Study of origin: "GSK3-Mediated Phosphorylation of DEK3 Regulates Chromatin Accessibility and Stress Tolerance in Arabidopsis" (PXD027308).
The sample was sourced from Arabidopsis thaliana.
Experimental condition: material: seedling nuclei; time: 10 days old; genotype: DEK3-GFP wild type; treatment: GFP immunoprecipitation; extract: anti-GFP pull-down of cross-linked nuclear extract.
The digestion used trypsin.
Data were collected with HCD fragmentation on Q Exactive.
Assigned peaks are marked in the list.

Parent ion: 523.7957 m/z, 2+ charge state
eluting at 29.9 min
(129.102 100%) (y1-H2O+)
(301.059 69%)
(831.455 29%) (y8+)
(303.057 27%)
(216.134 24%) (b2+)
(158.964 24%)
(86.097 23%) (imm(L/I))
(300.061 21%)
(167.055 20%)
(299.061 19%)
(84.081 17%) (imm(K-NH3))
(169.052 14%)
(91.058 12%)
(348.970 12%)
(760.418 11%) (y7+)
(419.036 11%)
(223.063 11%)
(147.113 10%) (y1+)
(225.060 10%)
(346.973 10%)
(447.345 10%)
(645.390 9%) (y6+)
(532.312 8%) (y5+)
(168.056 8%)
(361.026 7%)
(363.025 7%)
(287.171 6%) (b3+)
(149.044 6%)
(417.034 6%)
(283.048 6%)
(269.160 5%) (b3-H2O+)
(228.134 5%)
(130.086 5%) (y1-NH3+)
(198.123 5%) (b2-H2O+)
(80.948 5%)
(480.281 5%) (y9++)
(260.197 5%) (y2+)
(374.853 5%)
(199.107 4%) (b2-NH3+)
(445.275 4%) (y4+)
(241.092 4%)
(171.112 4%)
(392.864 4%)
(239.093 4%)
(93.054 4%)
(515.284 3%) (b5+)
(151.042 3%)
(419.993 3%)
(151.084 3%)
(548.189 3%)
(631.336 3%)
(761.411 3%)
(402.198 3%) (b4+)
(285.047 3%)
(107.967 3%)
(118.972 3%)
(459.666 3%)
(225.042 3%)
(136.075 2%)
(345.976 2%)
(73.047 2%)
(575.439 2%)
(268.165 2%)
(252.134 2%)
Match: SKADLSGQLK
Match probability: 99%
Alternatives: none
Modifications: none; Molecular formula: C44H79N13O16; Share of listed intensity explained: 42%; Bond coverage: 8 of 9; Source protein: Large ribosomal subunit protein uL29y (RPL35B, O80626); Species: Arabidopsis thaliana; Residues the ladder does not order: G7-Q8